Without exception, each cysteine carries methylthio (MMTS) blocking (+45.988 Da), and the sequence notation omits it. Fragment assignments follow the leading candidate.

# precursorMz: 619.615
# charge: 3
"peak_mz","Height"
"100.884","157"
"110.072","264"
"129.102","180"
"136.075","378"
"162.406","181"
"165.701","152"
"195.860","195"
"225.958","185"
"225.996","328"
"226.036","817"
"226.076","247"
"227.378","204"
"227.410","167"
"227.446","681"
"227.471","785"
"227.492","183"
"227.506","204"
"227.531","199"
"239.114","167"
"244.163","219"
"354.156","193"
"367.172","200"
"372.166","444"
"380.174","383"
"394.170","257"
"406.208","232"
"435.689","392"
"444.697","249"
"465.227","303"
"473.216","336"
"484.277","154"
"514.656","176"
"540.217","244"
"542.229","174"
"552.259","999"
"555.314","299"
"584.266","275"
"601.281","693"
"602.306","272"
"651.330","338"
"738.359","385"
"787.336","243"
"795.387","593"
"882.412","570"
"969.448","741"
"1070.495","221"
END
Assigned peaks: 110.072 (immonium H) | 129.102 (y1-H2O) | 136.075 (immonium Y) | 394.170 (b7²⁺) | 435.689 (b8-H2O²⁺) | 444.697 (b8²⁺) | 465.227 (y5) | 552.259 (y6) | 651.330 (y7) | 738.359 (y8) | 787.336 (b7) | 795.387 (y9) | 882.412 (y10) | 969.448 (y11) | 1070.495 (y12)
Candidate: PSSHSQYTSSGSVSSSGSK - highly likely
PTMs: none; Formula: C74H117N23O33; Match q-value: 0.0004; Protein match: Mediator of RNA polymerase II transcription subunit 1 (MED1, Q15648); Position in protein: 1077-1095; Neutral mass: 1855.823 Da; Residues whose order the peaks leave open: P1-Y7, S15-K19

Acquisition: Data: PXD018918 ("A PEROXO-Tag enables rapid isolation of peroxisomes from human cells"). Species of origin: Homo sapiens. The study introduces a peroxisome-targeted 3XHA epitope tag (PEROXO-Tag) and an anti-HA immunoprecipitation workflow for rapid isolation of peroxisomes from HEK293T cells, characterised by proteomics. Protein cleavage by trypsin. Instrument for these spectra: Q Exactive HF-X.